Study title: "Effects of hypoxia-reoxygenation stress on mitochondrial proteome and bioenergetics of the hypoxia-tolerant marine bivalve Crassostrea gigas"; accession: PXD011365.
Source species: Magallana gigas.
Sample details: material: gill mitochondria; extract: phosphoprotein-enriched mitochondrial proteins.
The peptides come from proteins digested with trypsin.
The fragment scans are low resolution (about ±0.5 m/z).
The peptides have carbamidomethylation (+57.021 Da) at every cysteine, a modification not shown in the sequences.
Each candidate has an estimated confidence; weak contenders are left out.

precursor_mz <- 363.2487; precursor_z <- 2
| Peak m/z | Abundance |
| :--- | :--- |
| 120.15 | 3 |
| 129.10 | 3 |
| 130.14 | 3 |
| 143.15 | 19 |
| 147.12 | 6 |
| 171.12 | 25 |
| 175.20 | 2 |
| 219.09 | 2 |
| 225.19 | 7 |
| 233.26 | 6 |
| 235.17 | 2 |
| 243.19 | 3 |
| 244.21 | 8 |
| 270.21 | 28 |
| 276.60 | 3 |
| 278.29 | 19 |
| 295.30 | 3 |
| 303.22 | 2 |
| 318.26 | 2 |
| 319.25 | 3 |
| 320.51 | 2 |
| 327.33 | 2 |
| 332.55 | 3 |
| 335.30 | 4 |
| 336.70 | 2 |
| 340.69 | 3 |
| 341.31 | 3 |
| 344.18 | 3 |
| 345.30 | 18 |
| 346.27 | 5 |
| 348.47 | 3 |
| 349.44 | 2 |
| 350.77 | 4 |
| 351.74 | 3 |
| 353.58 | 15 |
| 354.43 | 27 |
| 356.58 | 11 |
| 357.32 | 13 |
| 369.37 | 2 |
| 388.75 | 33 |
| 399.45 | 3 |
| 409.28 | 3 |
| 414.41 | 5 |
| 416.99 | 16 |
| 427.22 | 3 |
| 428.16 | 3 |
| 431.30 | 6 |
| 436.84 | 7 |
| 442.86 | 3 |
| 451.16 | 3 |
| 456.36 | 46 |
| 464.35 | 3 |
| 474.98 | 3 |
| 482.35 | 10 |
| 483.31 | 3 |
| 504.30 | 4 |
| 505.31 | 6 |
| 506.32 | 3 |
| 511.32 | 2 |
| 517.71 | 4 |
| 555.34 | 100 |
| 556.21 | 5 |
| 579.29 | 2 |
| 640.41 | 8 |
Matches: {"GLVVLPK": "98%"}
Modified residues: none
Calculated mass: 724.4847 Da
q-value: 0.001
Protein: CD109 antigen (A0A8W8I0X7)
Location: 430-436
Order not fixed by the main ion series: G1-L2
Marked peaks:
129.10	y1-H2O
143.15	a2
147.12	y1
171.12	b2
244.21	y2
270.21	b3
278.29	y5(2+)
354.43	p-H2O(2+)
357.32	y3
456.36	y4
464.35	b5-H2O
482.35	b5
483.31	b5 isotope
555.34	y5
556.21	y5 isotope